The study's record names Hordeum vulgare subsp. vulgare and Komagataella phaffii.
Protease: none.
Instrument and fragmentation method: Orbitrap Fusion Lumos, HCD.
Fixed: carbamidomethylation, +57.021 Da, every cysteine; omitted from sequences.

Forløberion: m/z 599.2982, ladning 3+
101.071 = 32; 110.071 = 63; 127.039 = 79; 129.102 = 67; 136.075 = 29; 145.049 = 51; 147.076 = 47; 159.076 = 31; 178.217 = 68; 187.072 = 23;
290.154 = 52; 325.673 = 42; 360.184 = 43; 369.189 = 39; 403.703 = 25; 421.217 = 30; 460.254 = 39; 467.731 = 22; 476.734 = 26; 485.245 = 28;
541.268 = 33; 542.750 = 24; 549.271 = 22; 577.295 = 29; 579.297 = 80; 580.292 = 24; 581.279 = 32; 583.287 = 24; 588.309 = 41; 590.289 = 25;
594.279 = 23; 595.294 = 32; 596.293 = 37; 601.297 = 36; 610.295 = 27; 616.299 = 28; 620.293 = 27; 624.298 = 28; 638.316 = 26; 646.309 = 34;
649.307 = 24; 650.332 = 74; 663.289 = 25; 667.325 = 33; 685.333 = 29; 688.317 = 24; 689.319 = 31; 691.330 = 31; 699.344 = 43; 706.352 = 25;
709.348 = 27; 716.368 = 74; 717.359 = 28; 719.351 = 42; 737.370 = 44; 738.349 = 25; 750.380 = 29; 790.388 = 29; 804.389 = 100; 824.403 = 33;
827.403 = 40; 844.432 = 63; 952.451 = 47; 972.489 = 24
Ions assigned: 101.071 is imm Q; 110.071 is imm H; 159.076 is int. AS; 187.072 is int. AD; 290.154 is b(5)++; 325.673 is b(6)++; 360.184 is b(7)-H2O++; 369.189 is b(7)++; 403.703 is b(8)-H2O++; 460.254 is y(4)+; 467.731 is b(9)-H2O++; 476.734 is b(9)++; 579.297 is b(5)+; 588.309 is y(5)+; 650.332 is b(6)+; 699.344 is y(6)-NH3+; 716.368 is y(6)+; 719.351 is b(7)-H2O+; 737.370 is b(7)+; 738.349 is b(13)-NH3++; 804.389 is b(14)++; 824.403 is b(8)+; 827.403 is y(7)-NH3+; 844.432 is y(7)+; 952.451 is b(9)+; 972.489 is y(8)+
Best match: RHVADASSQQQQRDLG, almost certain, 99%
Cleavages seen: 9 of 15; Species: Hordeum vulgare